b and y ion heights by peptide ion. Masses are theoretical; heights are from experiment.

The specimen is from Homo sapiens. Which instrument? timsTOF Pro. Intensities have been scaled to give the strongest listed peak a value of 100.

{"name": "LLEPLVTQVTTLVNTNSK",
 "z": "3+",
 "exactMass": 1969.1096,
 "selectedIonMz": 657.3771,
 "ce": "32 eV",
 "mass_to_charge": [234.145,489.267,356.218,662.347,453.271,566.355,876.479,766.471,665.423],
 "rel_int": [100,55,48,48,45,45,21,20,11],
 "ann": ["y2","y9^2","b3","y6","b4","b5","y8","b7","b6"]}

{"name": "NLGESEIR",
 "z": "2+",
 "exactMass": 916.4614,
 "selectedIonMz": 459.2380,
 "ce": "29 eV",
 "mass_to_charge": [690.342,633.320,504.278,417.246,414.198,288.203,803.426],
 "rel_int": [100,36,36,25,20,14,10],
 "ann": ["y6","y5","y4","y3","b4","y2","y7"]}

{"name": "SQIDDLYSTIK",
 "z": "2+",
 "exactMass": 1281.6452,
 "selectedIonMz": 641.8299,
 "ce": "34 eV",
 "mass_to_charge": [839.451,1067.562,260.197,329.182,724.424,448.277,611.340,954.478,1195.620],
 "rel_int": [100,97,91,88,80,79,74,60,50],
 "ann": ["y7","y9","y2","b3","y6","y4","y5","y8","y10"]}

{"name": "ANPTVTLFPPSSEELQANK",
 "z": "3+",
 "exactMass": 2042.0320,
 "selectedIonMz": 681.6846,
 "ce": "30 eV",
 "mass_to_charge": [600.299,332.193,1102.537,918.453,697.388,831.421,844.456,1459.743,1005.485],
 "rel_int": [100,99,67,62,54,53,48,8,7],
 "ann": ["y11^2","y3","y10","y8","b7","y7","b8","y13","y9"]}

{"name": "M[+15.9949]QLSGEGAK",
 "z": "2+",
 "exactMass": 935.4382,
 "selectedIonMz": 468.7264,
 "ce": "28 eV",
 "mass_to_charge": [548.267,404.214,461.235,275.171,276.101,661.352],
 "rel_int": [100,44,41,36,36,31],
 "ann": ["y6","y4","y5","y3","b2","y7"]}

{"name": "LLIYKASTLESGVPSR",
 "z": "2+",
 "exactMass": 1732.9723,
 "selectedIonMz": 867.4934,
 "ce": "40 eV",
 "mass_to_charge": [359.204,340.259,602.326,227.175,1103.569,945.500,1231.664,844.452,731.368,1375.783,789.487,458.272,1032.532,1394.727],
 "rel_int": [100,53,45,40,38,38,37,36,33,29,23,20,12,10],
 "ann": ["y3","b3","y6","b2","y11","y9","y12","y8","y7","b13","b7","y4","y10","y13"]}

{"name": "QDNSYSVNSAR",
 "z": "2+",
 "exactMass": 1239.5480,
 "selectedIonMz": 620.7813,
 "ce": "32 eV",
 "mass_to_charge": [796.395,633.331,883.427,447.231,997.470,445.168,546.299],
 "rel_int": [100,76,62,59,41,34,28],
 "ann": ["y7","y6","y8","y4","y9","b4","y5"]}

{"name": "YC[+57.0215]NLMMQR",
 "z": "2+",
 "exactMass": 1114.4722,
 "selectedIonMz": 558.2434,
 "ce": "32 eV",
 "mass_to_charge": [792.385,678.343,565.258,952.416,324.101,434.218,438.144],
 "rel_int": [100,83,67,50,39,32,24],
 "ann": ["y6","y5","y4","y7","b2","y3","b3"]}

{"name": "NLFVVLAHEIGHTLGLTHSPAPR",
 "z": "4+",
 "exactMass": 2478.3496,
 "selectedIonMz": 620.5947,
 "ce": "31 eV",
 "mass_to_charge": [861.955,1286.696,728.905,897.474,343.209,440.262,935.506,765.400,672.363,375.203,228.134,793.426,527.294,954.016,1149.637,1585.844],
 "rel_int": [100,74,71,63,61,60,59,55,49,46,44,39,38,25,6,6],
 "ann": ["y16^2","y12","y14^2","y17^2","y3","y4","y9","y7","y13^2","b3","b2","y15^2","y5","y18^2","y11","y15"]}

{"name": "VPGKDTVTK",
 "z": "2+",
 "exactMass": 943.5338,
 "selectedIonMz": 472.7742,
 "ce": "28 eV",
 "mass_to_charge": [748.420,691.398,563.304,845.473,448.277,497.272,598.320],
 "rel_int": [100,51,44,36,34,20,6],
 "ann": ["y7","y6","y5","y8","y4","b5","b6"]}

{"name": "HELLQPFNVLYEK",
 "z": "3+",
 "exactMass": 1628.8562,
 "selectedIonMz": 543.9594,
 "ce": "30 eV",
 "mass_to_charge": [267.109,276.155,380.193,765.414,439.219,621.336,1009.535,493.277,979.500,552.303,651.371,490.253,912.483],
 "rel_int": [100,89,60,48,43,43,39,38,31,25,24,22,18],
 "ann": ["b2","y2","b3","y6","y3","b5","y8","b4","b8","y4","y5","b8^2","y7"]}

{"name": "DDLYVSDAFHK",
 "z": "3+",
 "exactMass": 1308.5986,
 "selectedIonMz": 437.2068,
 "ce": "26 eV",
 "mass_to_charge": [502.277,803.405,231.061,704.336,483.738,617.304,507.209,431.240,284.172,966.468,402.206],
 "rel_int": [100,80,78,77,65,52,44,41,40,28,23],
 "ann": ["y4","y7","b2","y6","y8^2","y5","b4","y3","y2","y8","y7^2"]}

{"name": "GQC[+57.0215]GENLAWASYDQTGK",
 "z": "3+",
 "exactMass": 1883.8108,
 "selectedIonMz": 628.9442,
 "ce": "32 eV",
 "mass_to_charge": [869.400,798.363,346.118,759.309,1055.479,830.346,711.331,433.241,646.225,548.267,1126.516],
 "rel_int": [100,91,78,73,65,52,51,41,34,32,27],
 "ann": ["y8","y7","b3","b7","y9","b8","y6","y4","b6","y5","y10"]}

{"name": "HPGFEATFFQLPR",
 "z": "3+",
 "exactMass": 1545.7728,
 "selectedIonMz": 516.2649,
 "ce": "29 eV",
 "mass_to_charge": [660.383,385.256,513.314,568.251,740.336,807.451,979.536,887.405],
 "rel_int": [100,85,85,54,48,47,39,38],
 "ann": ["y5","y3","y4","b5","b7","y6","y8","b8"]}